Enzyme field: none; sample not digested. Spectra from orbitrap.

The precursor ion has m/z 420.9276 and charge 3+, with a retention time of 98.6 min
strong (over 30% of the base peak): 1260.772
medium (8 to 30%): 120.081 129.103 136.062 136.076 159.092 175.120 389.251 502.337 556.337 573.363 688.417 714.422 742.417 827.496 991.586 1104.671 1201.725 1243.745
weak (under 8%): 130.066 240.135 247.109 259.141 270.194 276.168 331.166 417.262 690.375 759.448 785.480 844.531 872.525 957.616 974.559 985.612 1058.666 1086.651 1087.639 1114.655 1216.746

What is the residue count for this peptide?
It contains 9 residues.

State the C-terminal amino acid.
R, arginine.

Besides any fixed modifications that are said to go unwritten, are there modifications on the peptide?
No, nothing to report.

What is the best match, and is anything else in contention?
* RLFRWILTR	firm, 99%

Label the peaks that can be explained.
[(120.081, "imm(F)"), (159.092, "imm(W)"), (175.120, "y1+"), (259.141, "y2-NH3+"), (270.194, "b2+"), (276.168, "y2+"), (389.251, "y3+"), (417.262, "b3+"), (502.337, "y4+"), (556.337, "b4-NH3+"), (573.363, "b4+"), (688.417, "y5+"), (742.417, "b5-NH3+"), (759.448, "b5+"), (827.496, "y6-NH3+"), (844.531, "a6+"), (872.525, "b6+"), (957.616, "a7+"), (974.559, "y7-NH3+"), (985.612, "b7+"), (991.586, "y7+"), (1058.666, "a8+"), (1086.651, "b8+"), (1087.639, "y8-NH3+"), (1104.671, "y8+"), (1260.772, "precursor+")]

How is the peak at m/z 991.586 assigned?
What appears at m/z 991.586 is y7+, namely the last 7 residues (FRWILTR), charge 1+.

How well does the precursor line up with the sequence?
A theoretical m/z of 420.9278 puts the error at -0.4 ppm.